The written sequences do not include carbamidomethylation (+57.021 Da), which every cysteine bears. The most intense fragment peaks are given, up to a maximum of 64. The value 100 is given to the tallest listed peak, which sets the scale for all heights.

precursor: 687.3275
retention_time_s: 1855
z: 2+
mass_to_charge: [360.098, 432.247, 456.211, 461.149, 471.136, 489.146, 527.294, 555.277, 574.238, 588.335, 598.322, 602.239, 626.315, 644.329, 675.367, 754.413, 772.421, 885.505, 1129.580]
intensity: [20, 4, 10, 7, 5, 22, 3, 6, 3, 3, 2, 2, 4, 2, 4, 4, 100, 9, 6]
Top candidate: DEDEIPSGVDVAK, near certain
Modified residues: none
Chemical formula: C57H92N14O25
Calculated mass: 1372.6358 Da
Mass error: +3.4 ppm
Cleavages seen: 6 of 12
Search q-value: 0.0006
Species: Arabidopsis thaliana
Precursor neutral mass: 1372.640 Da
Termini: one end was not made by the enzyme
Order not shown by the fragments: D1-E2, D3-E4, G8-V9, D10-K13
Annotated peaks:
- 772.421: y8
- 489.146: b4
- 456.211: internal PSGVD
- 885.505: y9
- 461.149: a4
- 555.277: internal PSGVDV
- 1129.580: y11
- 471.136: b4-H2O
- 432.247: y4
- 754.413: y8-H2O
- 675.367: y7
- 588.335: y6
- 574.238: a5
- 602.239: b5

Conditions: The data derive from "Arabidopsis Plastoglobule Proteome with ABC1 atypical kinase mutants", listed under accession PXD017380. The sample material stems from Arabidopsis thaliana. Sample details: strain: Col-0; time: 2.5 weeks growth; medium: soil, 16 hour photoperiod. Proteolytic enzyme: trypsin. The mass spectrometer used for acquisition was Q Exactive.